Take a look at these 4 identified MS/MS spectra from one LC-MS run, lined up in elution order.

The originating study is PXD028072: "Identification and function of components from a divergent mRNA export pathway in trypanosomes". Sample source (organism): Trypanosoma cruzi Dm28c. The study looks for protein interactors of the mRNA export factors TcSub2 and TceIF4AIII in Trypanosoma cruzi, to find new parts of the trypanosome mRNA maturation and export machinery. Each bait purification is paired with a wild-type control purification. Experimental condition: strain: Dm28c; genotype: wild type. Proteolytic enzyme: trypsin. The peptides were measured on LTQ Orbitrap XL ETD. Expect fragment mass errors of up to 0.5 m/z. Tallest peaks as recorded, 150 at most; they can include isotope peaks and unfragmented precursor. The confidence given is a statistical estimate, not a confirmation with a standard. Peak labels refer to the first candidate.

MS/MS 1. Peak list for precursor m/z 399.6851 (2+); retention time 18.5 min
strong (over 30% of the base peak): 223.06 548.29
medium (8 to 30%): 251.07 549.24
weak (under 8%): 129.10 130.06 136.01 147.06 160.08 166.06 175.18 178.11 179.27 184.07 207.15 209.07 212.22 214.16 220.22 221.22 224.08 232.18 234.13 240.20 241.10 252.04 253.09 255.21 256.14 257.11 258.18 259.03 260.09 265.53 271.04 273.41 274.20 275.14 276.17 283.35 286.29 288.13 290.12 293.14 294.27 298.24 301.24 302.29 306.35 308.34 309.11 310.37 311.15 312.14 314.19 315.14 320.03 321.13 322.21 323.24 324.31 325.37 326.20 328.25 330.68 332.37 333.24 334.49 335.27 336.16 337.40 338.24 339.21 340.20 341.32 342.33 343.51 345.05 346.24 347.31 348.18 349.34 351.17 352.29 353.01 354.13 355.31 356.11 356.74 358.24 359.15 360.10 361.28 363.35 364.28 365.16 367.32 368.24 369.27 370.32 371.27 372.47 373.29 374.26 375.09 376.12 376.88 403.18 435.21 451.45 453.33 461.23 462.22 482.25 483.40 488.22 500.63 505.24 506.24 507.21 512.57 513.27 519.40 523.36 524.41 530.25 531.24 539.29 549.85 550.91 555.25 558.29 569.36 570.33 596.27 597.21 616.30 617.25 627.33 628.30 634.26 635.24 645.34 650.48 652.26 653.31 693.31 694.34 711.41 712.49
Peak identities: 346.24 y(3) +AQK | 461.23 y(4) +D | 548.29 y(5) +S | 251.07 b(2) +SY | 338.24 b(3) +S | 530.25 y(5)-H2O | 347.31 y(6)-H2O^2+ | 223.06 a(2) | 136.01 Imm-Y | 462.22 y(4) M+1 | 549.24 y(5) M+1
Sequence: SYSDAQK, almost certain
Calculated monoisotopic mass: 797.3555 Da
Precursor mass error: +0.1 ppm
Cleavages seen: 3 of 6

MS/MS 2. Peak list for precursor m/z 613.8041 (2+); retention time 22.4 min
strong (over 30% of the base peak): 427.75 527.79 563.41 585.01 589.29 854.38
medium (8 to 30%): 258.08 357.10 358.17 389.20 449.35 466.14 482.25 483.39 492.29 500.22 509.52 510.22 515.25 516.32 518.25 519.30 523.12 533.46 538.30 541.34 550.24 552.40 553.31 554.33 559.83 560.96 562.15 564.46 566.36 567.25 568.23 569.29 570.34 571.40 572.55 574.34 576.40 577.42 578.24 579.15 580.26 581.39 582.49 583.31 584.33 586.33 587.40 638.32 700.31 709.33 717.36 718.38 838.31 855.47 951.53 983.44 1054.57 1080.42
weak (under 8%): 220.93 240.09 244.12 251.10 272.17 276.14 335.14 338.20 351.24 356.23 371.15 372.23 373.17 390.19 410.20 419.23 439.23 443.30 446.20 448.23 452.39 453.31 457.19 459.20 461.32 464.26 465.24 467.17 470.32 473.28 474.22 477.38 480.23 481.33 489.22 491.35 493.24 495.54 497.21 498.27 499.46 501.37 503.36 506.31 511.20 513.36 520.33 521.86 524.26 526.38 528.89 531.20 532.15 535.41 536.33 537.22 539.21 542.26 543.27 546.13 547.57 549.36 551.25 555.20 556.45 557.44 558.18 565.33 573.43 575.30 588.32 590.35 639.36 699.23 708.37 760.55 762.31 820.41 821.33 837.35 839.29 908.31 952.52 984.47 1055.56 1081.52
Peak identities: 276.14 y(2) +EK | 389.20 y(3) +L | 518.25 y(4) +E | 589.29 y(5) +A | 717.36 y(6) +Q | 854.38 y(7) +H | 427.75 y(7)^2+ | 983.44 y(8) +E | 1054.57 y(9) +A | 527.79 y(9)^2+ | 563.41 y(10)^2+ +A | 244.12 b(3) +TAA | 510.22 b(5) +EH | 638.32 b(6) +Q | 709.33 b(7) +A | 838.31 b(8) +E | 951.53 b(9) +L | 1080.42 b(10) +E | 258.08 y(2)-H2O | 371.15 y(3)-H2O | 372.23 y(3)-NH3 | 500.22 y(4)-H2O | 700.31 y(6)-NH3 | 837.35 y(7)-NH3 | 820.41 b(8)-H2O | 821.33 b(8)-NH3 | 492.29 y(8)^2+ or b(5)-H2O | 390.19 y(3) M+1 | 511.20 b(5) M+1 | 590.35 y(5) M+1 | 639.36 b(6) M+1 | 718.38 y(6) M+1 | 839.29 b(8) M+1 | 855.47 y(7) M+1 | 952.52 b(9) M+1 | 984.47 y(8) M+1 | 1055.56 y(9) M+1 | 1081.52 b(10) M+1
Sequence: TAAEHQAELEK, almost certain
Calculated monoisotopic mass: 1225.5939 Da
Precursor mass error: -0.2 ppm
Cleavages seen: 10 of 10
Protein match: Band 7 domain-containing protein (TCDM_03041, V5BQ22)
Species: Trypanosoma cruzi

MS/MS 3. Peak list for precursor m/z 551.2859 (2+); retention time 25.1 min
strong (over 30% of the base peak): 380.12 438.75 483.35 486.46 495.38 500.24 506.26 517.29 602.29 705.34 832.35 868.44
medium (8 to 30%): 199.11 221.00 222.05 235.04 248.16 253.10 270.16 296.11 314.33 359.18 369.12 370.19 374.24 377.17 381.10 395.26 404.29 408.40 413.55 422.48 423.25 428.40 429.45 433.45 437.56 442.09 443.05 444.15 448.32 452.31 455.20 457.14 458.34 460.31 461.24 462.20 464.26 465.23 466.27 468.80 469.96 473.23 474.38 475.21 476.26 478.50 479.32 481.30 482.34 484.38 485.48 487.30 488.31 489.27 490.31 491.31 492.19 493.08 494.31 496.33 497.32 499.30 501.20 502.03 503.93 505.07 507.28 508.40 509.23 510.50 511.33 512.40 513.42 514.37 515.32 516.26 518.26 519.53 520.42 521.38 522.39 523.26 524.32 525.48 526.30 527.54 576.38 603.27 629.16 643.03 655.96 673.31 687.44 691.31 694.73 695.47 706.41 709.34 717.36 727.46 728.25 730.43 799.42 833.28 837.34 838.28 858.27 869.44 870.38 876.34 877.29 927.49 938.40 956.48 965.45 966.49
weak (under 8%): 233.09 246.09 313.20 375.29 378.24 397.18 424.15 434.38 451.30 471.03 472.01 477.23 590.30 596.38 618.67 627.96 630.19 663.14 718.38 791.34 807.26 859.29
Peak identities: 374.24 y(4) | 473.23 y(5) +V | 602.29 y(6) +E | 717.36 y(7) +D | 832.35 y(8) +D | 270.16 b(2) +LR | 500.24 b(4) +DD | 629.16 b(5) +E | 799.42 b(7) +VA | 927.49 b(9) +AG | 253.10 b(2)-NH3 | 501.20 b(4) M+1 | 603.27 y(6) M+1 | 630.19 b(5) M+1 | 718.38 y(7) M+1 | 833.28 y(8) M+1
Sequence: LRDDEVAAGR, almost certain
Calculated monoisotopic mass: 1100.5574 Da
Precursor mass error: -0.2 ppm
Cleavages seen: 7 of 9
Protein match: Mitochondrial processing peptidase alpha subunit (TCDM_04657, V5BQ54)
Species: Trypanosoma cruzi

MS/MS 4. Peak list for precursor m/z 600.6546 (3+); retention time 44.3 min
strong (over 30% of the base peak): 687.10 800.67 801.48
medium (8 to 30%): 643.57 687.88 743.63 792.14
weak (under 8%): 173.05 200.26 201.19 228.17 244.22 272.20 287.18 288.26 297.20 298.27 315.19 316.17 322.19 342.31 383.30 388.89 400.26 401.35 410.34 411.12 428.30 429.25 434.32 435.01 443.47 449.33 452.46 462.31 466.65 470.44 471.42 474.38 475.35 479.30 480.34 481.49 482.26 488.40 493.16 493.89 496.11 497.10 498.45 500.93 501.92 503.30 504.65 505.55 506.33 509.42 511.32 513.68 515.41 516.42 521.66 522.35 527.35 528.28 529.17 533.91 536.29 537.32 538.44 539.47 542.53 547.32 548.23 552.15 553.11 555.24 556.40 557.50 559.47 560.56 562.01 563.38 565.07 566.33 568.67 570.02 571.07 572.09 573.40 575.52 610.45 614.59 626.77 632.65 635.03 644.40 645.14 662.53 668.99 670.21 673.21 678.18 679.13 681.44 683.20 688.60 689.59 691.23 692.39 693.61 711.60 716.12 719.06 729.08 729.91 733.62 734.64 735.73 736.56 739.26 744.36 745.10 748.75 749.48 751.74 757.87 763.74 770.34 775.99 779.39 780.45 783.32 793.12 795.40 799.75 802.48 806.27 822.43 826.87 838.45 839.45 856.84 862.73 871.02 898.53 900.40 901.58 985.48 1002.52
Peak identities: 443.47 y(7)^2+ | 536.29 y(9)^2+ +AD | 643.57 y(11)^2+ +LT | 687.10 y(12)^2+ +S | 743.63 y(13)^2+ +I | 800.67 y(14)^2+ +N | 201.19 b(2) +SL | 315.19 b(3) +N | 428.30 b(4) +I | 400.26 a(4) | 429.25 b(4) M+1
Sequence: SLNISLTADEREQVPK, almost certain
Calculated monoisotopic mass: 1798.9425 Da
Precursor mass error: -0.3 ppm
Cleavages seen: 6 of 15
Protein match: Elongation factor 2 (TCDM_01229, V5DRS6)
Species: Trypanosoma cruzi